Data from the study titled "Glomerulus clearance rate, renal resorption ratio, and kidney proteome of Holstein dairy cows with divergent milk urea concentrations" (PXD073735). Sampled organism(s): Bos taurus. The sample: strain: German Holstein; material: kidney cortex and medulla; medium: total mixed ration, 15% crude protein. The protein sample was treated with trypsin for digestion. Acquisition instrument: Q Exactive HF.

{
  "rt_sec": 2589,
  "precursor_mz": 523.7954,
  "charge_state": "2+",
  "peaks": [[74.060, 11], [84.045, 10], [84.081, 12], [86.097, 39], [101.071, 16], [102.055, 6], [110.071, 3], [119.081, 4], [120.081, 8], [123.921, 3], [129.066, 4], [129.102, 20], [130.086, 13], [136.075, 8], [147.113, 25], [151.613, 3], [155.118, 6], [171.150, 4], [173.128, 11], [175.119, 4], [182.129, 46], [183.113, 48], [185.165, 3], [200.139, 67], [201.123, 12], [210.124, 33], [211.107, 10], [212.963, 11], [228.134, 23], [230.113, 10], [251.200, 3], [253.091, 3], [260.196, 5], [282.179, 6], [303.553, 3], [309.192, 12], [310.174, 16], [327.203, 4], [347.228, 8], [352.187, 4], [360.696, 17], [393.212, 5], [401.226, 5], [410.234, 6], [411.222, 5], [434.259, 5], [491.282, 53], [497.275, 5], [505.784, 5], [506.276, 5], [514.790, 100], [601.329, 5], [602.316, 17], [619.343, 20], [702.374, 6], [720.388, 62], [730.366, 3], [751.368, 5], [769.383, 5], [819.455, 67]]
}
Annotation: 147.113 y(1) +K | 260.196 y(2) +L | 347.228 y(3) +S | 434.259 y(4) +S | 491.282 y(5) +G | 619.343 y(6) +Q | 310.174 y(6)^2 | 720.388 y(7) +T | 360.696 y(7)^2 | 819.455 y(8) +V | 410.234 y(8)^2 | 228.134 b(2) +QV | 327.203 b(3) +V | 129.102 y(1)-H2O | 130.086 y(1)-NH3 | 601.329 y(6)-H2O | 602.316 y(6)-NH3 | 702.374 y(7)-H2O | 352.187 y(7)-NH3^2 | 401.226 y(8)-H2O^2 | 210.124 b(2)-H2O | 211.107 b(2)-NH3 | 309.192 b(3)-H2O | 411.222 b(4)-NH3 | 769.383 b(8)-H2O | 101.071 a(1) | 200.139 a(2) | 514.790 parent-H2O^2 | 173.128 int VT-CO | 183.113 int VT-H2O | 201.123 int VT | 230.113 int TQ | 74.060 Imm-T | 84.045 Imm-Q-NH3 | 84.081 Imm-K-NH3 | 86.097 Imm-L/I
Possible peptides:
- QVVTQGSSLK, secure, 99%
Modifications: none | Elemental formula: C44H79N13O16 | Monoisotopic mass: 1045.5768 Da | Error: -0.5 ppm | Share of listed intensity explained: 83% | Protein match: D-3-phosphoglycerate dehydrogenase (PHGDH, Q5EAD2) | Taxon: Bos taurus | Measured neutral mass: 1045.576 Da | Cleavage: one end was not made by the enzyme | Order not shown by the fragments: Q1-V2